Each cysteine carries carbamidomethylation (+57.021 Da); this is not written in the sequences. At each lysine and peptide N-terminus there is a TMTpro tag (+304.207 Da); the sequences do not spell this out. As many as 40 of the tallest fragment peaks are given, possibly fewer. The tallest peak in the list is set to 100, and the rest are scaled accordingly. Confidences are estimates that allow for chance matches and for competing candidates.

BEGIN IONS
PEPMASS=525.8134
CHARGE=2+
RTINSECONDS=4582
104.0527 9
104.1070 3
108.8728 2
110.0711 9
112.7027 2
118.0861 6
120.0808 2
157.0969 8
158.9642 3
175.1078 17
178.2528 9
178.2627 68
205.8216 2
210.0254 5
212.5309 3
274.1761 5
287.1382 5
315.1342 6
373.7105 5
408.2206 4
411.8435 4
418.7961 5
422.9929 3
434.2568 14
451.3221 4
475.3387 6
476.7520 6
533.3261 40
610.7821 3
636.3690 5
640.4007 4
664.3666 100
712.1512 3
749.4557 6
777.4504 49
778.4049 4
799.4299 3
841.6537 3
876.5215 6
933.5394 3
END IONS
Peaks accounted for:
104.05: immonium M
118.09: y1
157.10: y2-H2O
175.11: y2
274.18: y3
434.26: b1
533.33: b2
636.37: a3
664.37: b3
749.46: a4
777.45: b4
876.52: b5
933.54: b6
Possible peptides:
- EVMIVGV | very high
Precursor mass error: +0.7 ppm | Source protein: ATP synthase F(1) complex subunit gamma, mitochondrial (Atp5f1c, Q91VR2) | Protein positions: 127-133 | Taxon: Mus musculus | Neutral mass: 1049.612 Da | Stretches of unproven order: none

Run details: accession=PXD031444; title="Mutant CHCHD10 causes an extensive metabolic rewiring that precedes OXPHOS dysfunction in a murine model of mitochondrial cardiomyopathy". Sample organism: Mus musculus. The sample: material: heart. For digestion, trypsin was used. The instrument was Orbitrap Fusion Lumos, and the fragmentation method was HCD.